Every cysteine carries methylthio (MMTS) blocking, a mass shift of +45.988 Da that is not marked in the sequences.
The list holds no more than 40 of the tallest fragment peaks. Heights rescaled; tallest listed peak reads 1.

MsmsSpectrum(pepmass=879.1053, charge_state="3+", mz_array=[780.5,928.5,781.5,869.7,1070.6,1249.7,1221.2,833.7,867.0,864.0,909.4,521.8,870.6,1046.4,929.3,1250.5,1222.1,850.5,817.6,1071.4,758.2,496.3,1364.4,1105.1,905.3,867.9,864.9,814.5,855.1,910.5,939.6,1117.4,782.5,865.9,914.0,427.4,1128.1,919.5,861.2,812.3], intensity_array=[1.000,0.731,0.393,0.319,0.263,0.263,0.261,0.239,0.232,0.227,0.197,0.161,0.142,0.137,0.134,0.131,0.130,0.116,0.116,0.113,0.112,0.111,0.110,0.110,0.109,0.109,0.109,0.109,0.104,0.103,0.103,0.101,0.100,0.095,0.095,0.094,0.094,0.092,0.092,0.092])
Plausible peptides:
- HGGEDYVFHLLTGYHEPPAGVALR (90%)
Elemental formula: C121H175N33O34 | Bonds covered: 10 of 23 | Taxon: Bemisia tabaci | Precursor neutral mass: 2634.294 Da
Interpreted peaks: y8 at 780.5, b16++ at 928.5, y8 isotope at 781.5, y19++ at 1070.6, y23++ at 1249.7, y22++ at 1221.2, y23+++ at 833.7, b15++ at 864.0, y9 at 909.4, b9++ at 521.8, y10 at 1046.4, b7 at 758.2, b5 at 496.3, b8 at 905.3, y22+++ at 814.5, b15-H2O++ at 855.1, y9 isotope at 910.5, y17++ at 939.6, y20++ at 1128.1, b16-H2O++ at 919.5

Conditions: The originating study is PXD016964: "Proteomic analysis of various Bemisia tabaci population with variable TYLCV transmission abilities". The specimen is from Bemisia tabaci. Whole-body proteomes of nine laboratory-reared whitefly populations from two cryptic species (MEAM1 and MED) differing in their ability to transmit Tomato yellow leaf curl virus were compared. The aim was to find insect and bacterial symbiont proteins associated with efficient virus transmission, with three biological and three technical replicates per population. Experimental condition: material: whole adult insects; medium: cotton seedlings. Protein cleavage by trypsin. Instrument: LTQ Orbitrap Velos. Fragment masses are of low resolution, good to about 0.5 m/z.